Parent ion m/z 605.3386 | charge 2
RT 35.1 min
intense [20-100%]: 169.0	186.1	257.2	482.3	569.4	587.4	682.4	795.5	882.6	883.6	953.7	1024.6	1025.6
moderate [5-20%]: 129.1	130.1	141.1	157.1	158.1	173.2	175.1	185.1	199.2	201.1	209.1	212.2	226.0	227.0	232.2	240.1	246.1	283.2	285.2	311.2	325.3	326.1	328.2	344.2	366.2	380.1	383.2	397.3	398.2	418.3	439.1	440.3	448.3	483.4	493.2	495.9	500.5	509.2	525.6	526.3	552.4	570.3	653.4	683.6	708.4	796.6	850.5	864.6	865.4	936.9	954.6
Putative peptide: ANAASLLSVHAR
Probability: 99%
Formula: C51H88N18O16
Calculated mass: 1208.6626 Da
Error: +0.1 ppm
Protein match: NAD-specific glutamate dehydrogenase (gdh, A0R1C2)
Organism: Mycolicibacterium smegmatis
Order taken from the database: A1-N2
Assigned peaks: 157.1 y1-H2O+; 158.1 a2+ or y1-NH3+; 169.0 b2-NH3+; 175.1 y1+; 186.1 b2+; 240.1 b3-NH3+; 246.1 y2+; 257.2 b3+; 311.2 b4-NH3+; 328.2 b4+; 366.2 y3-NH3+; 383.2 y3+; 397.3 b5-H2O+; 398.2 b5-NH3+; 482.3 y4+; 483.4 y4+ isotope; 552.4 y5-NH3+; 569.4 y5+; 570.3 y5+ isotope; 682.4 y6+; 683.6 y6+ isotope; 795.5 y7+; 796.6 y7+ isotope; 864.6 y8-H2O+; 865.4 y8-NH3+; 882.6 y8+; 883.6 y8+ isotope; 953.7 y9+; 954.6 y9+ isotope; 1024.6 y10+; 1025.6 y10+ isotope

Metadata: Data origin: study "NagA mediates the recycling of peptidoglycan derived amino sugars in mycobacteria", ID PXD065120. The sample originates from Mycolicibacterium smegmatis. Conditions of this sample: material: whole cells; medium: Middlebrook 7H9; time: mid-exponential phase (OD600 0.8); genotype: wild type. Protein digestion was performed with trypsin. Run on Orbitrap Fusion. Low-resolution MS/MS; allow 0.5 m/z on fragment masses.